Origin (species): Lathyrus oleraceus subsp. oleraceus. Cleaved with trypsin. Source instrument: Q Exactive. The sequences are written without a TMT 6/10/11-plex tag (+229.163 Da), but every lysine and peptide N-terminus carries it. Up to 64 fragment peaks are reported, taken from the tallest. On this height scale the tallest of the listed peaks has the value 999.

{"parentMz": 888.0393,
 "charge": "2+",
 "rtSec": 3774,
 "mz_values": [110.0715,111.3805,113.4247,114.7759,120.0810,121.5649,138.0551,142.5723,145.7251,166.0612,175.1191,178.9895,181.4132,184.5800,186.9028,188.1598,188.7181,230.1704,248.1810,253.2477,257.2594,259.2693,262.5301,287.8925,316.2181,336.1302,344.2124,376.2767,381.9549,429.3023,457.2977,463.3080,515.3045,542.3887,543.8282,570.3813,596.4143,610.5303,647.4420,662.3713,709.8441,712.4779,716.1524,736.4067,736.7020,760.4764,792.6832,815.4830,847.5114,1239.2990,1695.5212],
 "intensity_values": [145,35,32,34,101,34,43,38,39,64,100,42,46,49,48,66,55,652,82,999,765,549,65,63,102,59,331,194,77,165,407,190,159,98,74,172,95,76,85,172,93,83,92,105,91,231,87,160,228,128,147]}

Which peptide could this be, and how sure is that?
* NLLSGTISPSLSK (0.99)

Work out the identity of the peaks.
cleaved tag: 230.17
a1: 316.22
b1: 344.21
y1: 376.28
a2: 429.30
b2: 457.30
y2: 463.31
a3: 542.39
b3: 570.38
y5: 760.48
b6: 815.48
y6: 847.51

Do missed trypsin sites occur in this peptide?
It has none.